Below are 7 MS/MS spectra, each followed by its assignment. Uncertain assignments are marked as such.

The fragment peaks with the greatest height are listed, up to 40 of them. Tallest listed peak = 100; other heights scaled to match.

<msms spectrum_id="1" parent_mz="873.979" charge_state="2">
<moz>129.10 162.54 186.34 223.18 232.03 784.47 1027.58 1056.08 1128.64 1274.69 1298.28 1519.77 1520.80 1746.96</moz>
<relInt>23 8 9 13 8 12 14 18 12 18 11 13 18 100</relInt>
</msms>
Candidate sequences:
1. KVSSAFTGGQPTVALQR	about even
What each peak is:
* 784.47 = y7
* 1274.69 = y12
* 1519.77 = y15
* 1746.96 = precursor

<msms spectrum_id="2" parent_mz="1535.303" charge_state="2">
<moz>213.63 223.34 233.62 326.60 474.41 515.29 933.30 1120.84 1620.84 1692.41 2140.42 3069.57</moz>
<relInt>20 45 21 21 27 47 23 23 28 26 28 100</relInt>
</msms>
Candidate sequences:
1. VADGPAANVAQVLKDTGAEMLLNYLPVGSR	about even
What each peak is:
* 515.29 = y5
* 1620.84 = y15

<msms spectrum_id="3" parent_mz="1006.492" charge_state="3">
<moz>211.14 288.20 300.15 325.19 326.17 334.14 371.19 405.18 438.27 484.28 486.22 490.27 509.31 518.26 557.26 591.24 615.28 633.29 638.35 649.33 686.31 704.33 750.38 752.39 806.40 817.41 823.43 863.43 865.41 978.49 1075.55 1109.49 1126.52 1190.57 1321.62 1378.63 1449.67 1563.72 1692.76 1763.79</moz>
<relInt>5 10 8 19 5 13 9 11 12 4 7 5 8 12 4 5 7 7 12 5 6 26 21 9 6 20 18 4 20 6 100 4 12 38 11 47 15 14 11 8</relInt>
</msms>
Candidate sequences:
1. FADALDAIPLNLAENAGMDPIDTMTELR	almost certain
What each peak is:
* 211.14 = int IP
* 288.20 = y2
* 300.15 = int DAL
* 325.19 = int PLN
* 334.14 = b3
* 371.19 = int ADAL
* 405.18 = b4
* 438.27 = int IPLN
* 490.27 = a5
* 509.31 = int PLNLA
* 518.26 = b5
* 615.28 = b6-H2O
* 633.29 = b6
* 638.35 = int PLNLAE
* 649.33 = y5
* 686.31 = b7-H2O
* 704.33 = b7
* 750.38 = y6
* 817.41 = b8
* 865.41 = y7
* 978.49 = y8
* 1075.55 = y9
* 1190.57 = y10
* 1321.62 = y11
* 1378.63 = y12
* 1449.67 = y13
* 1563.72 = y14
* 1692.76 = y15
* 1763.79 = y16

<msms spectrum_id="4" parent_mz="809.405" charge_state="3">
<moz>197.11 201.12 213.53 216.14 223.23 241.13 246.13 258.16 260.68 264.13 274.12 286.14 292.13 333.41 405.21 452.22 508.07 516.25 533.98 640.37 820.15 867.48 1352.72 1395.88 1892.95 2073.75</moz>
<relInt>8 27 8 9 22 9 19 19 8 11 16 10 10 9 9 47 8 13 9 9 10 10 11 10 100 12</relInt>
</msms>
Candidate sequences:
1. QYLEPIESSILAIRDMDYGGR	about even
What each peak is:
* 201.12 = int SI
* 264.13 = a2
* 274.12 = b2-H2O
* 292.13 = b2
* 405.21 = b3
* 452.22 = y4
* 516.25 = b4-H2O
* 1892.95 = y17

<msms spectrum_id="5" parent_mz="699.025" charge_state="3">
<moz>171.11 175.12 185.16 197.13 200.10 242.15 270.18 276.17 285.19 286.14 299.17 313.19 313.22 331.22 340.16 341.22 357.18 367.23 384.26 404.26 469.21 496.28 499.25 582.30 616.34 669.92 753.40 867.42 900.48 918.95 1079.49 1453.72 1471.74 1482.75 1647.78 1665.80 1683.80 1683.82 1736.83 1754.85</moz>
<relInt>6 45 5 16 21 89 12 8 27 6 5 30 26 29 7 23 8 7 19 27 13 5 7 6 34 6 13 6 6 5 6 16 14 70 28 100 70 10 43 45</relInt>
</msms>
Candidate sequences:
1. AGLVAPDETTFDYIRDRR	highly likely
What each peak is:
* 171.11 = int GL
* 175.12 = y1
* 242.15 = b3
* 270.18 = int GLV
* 313.22 = a4
* 331.22 = y2
* 341.22 = b4
* 918.95 = y15-NH3++
* 1453.72 = y11-H2O
* 1471.74 = y11
* 1665.80 = y13-H2O
* 1683.80 = y13
* 1736.83 = y14-H2O
* 1754.85 = y14

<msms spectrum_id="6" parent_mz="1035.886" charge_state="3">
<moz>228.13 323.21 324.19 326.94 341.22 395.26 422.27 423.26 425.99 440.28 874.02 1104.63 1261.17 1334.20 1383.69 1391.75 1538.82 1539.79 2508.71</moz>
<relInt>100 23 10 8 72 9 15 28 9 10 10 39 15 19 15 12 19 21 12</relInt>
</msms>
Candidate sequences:
1. QVIVFTIDTSVLNHFGETPLYGIVGMVR	about even
What each peak is:
* 228.13 = b2
* 323.21 = b3-H2O
* 324.19 = b3-NH3
* 341.22 = b3
* 422.27 = b4-H2O
* 423.26 = b4-NH3
* 440.28 = b4
* 1104.63 = y10
* 1391.75 = y13
* 1538.82 = y14

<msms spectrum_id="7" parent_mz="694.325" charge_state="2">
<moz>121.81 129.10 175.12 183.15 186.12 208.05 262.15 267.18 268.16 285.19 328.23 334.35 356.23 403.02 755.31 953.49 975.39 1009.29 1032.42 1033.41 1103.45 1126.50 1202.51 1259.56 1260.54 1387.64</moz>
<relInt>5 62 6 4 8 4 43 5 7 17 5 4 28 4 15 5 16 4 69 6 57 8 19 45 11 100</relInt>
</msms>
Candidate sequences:
1. KGVAGGYGC[Carbamidomethyl]FESR	almost certain
What each peak is:
* 175.12 = y1
* 186.12 = b2
* 262.15 = y2
* 267.18 = b3-H2O
* 268.16 = b3-NH3
* 285.19 = b3
* 328.23 = a4
* 356.23 = b4
* 755.31 = y6
* 975.39 = y8
* 1032.42 = y9
* 1103.45 = y10
* 1126.50 = b11
* 1202.51 = y11
* 1259.56 = y12
* 1387.64 = precursor

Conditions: Source species: Nitrososphaera viennensis EN76. The study examines how the soil ammonia-oxidizing archaeon Nitrososphaera viennensis responds to copper limitation induced by the chelator TETA. Transcriptomics compared copper-limited and copper-replete cultures. Proteomics covered only two copper-limited cultures harvested on day 13, with no control proteomes. Proteolytic enzyme: trypsin. For these measurements the instrument was Q Exactive Plus. Charge deconvolution was applied to those fragments whose charge was readable.